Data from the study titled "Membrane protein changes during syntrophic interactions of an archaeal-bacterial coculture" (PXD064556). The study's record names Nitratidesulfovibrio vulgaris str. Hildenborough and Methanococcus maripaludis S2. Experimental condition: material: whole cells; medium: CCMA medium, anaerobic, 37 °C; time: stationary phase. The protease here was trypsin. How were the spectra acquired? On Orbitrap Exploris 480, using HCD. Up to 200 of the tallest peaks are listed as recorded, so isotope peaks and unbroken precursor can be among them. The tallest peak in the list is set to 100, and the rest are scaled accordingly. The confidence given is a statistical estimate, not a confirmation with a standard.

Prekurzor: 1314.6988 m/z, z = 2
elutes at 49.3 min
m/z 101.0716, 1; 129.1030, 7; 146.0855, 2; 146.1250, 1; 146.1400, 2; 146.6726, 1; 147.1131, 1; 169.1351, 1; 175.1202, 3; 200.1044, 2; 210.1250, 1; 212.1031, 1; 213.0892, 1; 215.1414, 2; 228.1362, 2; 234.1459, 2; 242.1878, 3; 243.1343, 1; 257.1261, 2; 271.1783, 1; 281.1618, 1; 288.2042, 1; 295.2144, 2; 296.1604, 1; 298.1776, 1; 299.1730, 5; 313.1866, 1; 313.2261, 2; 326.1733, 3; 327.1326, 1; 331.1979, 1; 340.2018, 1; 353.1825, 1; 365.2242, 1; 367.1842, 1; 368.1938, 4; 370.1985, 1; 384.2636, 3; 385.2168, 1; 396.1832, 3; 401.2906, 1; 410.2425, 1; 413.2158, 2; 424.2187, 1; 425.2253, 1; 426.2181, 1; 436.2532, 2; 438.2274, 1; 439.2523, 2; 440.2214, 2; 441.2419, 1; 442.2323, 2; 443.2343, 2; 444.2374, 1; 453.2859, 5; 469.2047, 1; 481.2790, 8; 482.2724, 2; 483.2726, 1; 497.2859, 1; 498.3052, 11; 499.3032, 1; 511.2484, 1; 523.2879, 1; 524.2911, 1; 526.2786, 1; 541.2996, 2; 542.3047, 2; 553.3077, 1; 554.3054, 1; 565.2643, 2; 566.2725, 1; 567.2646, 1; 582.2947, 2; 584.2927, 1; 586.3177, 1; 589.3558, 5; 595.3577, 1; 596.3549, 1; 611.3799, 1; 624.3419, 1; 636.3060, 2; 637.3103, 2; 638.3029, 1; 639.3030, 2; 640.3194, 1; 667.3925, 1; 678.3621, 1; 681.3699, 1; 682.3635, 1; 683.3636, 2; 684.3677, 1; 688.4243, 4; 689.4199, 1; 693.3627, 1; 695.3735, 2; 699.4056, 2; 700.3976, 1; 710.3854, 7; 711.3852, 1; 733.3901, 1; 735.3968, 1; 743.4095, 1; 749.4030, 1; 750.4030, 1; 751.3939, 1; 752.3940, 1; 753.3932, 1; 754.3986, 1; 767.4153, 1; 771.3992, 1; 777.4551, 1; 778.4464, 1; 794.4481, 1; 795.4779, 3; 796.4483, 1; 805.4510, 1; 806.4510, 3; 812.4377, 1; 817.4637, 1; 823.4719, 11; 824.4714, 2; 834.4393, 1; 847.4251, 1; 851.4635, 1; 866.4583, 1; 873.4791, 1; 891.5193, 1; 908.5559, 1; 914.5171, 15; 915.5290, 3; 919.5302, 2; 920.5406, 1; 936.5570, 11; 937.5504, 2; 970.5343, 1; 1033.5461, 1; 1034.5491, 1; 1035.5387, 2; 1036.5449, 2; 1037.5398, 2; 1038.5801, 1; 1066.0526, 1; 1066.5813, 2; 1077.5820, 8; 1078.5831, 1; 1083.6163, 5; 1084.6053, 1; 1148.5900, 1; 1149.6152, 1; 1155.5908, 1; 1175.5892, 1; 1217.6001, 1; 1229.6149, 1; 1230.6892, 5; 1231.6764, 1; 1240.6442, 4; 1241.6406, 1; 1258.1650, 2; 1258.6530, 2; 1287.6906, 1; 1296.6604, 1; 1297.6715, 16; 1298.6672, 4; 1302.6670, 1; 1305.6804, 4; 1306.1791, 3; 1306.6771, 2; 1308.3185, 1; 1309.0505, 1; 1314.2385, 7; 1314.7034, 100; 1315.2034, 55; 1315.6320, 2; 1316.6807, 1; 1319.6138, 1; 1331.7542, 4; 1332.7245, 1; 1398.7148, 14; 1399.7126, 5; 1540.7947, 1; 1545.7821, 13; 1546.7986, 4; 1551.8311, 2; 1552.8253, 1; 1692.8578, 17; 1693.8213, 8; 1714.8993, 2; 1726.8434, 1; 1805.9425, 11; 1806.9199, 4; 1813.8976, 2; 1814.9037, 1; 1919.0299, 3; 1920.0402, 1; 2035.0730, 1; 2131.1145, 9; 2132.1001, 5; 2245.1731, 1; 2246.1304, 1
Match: LKAANPDIIFFTGYYPEVGMLLR [fairly high]
Calculated monoisotopic mass: 2627.3822 Da
Precursor error: +0.3 ppm
Backbone bonds with an ion: 21 of 22
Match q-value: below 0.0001
Species: Nitratidesulfovibrio vulgaris
Interpreted peaks: 1314.7034 is prec++; 1315.2034 is prec++ iso1; 1692.8578 is y14+; 1297.6715 is y11+; 914.5171 is y8+; 1398.7148 is y12+; 1545.7821 is y13+; 498.3052 is b5+; 823.4719 is b8+; 1805.9425 is y15+; 936.5570 is b9+; 2131.1145 is y18+; 1077.5820 is y9+; 481.2790 is b5-NH3+; 710.3854 is b7+; 1083.6163 is b10+; 589.3558 is y5+; 1230.6892 is b11+; 2132.1001 is y18+ iso1; 1399.7126 is y12+ iso1; 1240.6442 is y10+; 1298.6672 is y11+ iso1; 1546.7986 is y13+ iso1; 688.4243 is y6+; 1331.7542 is b12+; 175.1202 is y1+; 242.1878 is b2+; 1919.0299 is y16+; 795.4779 is a8+; 806.4510 is b8-NH3+; 326.1733 is int PDI; 384.2636 is b4+; 1551.8311 is b14+; 1714.8993 is b15+; 919.5302 is b9-NH3+; 313.2261 is b3+; 824.4714 is b8+ iso1; 1258.1650 is y22++; 257.1261 is int AAN; 295.2144 is b3-H2O+; 2245.1731 is y19+; 1920.0402 is y16+ iso1; 1241.6406 is y10+ iso1; 1078.5831 is y9+ iso1; 271.1783 is y2-NH3+; 595.3577 is b6+; 805.4510 is b8-H2O+; 817.4637 is y7+; 401.2906 is y3+; 1066.0526 is y18++; 1552.8253 is b14+ iso1; 288.2042 is y2+; 212.1031 is int NP; 711.3852 is b7+ iso1; 693.3627 is b7-NH3+; 920.5406 is b9-NH3+ iso1; 327.1326 is int NPD; 767.4153 is b14-H2O++; 213.0892 is int PD